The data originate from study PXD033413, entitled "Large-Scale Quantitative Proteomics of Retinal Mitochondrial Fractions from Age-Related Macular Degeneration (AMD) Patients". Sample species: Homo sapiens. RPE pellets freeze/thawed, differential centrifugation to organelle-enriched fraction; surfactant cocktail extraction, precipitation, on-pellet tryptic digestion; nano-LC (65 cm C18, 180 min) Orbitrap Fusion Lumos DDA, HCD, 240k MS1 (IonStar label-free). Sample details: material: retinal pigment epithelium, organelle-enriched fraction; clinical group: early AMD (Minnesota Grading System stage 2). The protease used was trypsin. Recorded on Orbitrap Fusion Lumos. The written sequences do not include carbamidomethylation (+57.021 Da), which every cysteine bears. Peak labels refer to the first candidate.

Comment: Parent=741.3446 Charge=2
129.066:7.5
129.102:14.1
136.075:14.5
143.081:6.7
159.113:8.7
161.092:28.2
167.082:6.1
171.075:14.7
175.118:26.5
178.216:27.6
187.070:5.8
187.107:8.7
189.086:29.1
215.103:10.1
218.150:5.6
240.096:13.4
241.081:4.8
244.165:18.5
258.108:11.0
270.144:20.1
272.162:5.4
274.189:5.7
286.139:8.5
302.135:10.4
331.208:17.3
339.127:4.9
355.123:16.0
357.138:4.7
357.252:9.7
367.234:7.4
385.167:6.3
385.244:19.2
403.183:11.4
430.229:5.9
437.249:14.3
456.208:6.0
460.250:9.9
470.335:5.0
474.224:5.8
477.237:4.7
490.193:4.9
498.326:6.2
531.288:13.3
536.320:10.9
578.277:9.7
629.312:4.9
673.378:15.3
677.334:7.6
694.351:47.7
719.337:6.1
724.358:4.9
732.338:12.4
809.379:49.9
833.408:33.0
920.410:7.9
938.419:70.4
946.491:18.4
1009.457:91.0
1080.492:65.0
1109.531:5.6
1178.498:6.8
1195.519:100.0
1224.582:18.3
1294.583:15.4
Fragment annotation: y6 (833.408), y1 (175.118), y7 (946.491), y9 (1224.582), b3-H2O (355.123), y5 (673.378), imm Y (136.075), y3 (437.249), b2-H2O (240.096), p-H2O++ (732.338), b2 (258.108), y4 (536.320), y2 (274.189), b2-NH3 (241.081)
Candidate sequences:
1. EQDYLCHVYVR (confident, 99%)
Mods: only the fixed ones
Formula: C65H96N18O20S
Precursor mass error: -1.5 ppm
Explained intensity: 20%
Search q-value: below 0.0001
Measured neutral mass: 1480.675 Da
Order not shown by the fragments: E1-Q2, D3-Y4